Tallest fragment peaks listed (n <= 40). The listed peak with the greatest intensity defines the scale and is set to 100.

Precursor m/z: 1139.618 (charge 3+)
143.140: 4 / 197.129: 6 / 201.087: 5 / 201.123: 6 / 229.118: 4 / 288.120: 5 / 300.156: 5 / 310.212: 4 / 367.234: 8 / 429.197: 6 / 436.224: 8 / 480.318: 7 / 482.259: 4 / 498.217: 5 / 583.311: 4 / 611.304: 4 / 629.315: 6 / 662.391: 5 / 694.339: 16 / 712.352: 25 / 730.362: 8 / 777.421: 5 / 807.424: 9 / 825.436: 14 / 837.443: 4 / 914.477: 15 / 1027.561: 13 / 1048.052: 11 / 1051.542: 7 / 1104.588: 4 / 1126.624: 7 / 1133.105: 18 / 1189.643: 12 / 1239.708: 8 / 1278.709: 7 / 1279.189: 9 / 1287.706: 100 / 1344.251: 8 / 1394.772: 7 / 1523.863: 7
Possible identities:
1. EVAESLTIPVIGIGAGGDVDGQVLVIHDLLGMTK	99%
Mods: none; Chemical formula: C151H254N38O49S; Theoretical neutral mass: 3415.8273 Da; Matched intensity: 88%; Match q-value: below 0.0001; Protein match: 3-methyl-2-oxobutanoate hydroxymethyltransferase (panB, F0RAC9); Position in protein: 199-232; Taxon: Cellulophaga lytica; Measured neutral mass: 3415.832 Da; Residues whose order the peaks leave open: E1-V2, S5-L6, P9-V10, G14-D20, G21-V23, G31-K34
Fragment ions: 197.129 internal PV | 201.087 internal AE | 201.123 a2 | 229.118 b2 | 288.120 internal AES | 300.156 b3 | 310.212 internal IPV | 367.234 internal PVIG | 429.197 b4 | 436.224 y4 | 480.318 internal PVIGI | 498.217 b5-H2O | 611.304 b6-H2O | 629.315 b6 | 662.391 y6 | 712.352 b7-H2O | 730.362 b7 | 777.421 y7 | 825.436 b8-H2O | 914.477 y8 | 1027.561 y9 | 1048.052 y21++ | 1104.588 y22++ | 1126.624 y10 | 1133.105 y23++ | 1189.643 y24++ | 1239.708 y11 | 1278.709 y26-H2O++ | 1279.189 y26-NH3++ | 1287.706 y26++ | 1344.251 y27++ | 1394.772 y28++ | 1523.863 y14

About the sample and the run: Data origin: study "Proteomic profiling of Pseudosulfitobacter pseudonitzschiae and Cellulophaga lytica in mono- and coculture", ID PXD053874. The study covers Cellulophaga lytica and Pseudosulfitobacter pseudonitzschiae. The protease used was trypsin. Mass spectrometer Orbitrap Exploris 480, fragmentation HCD.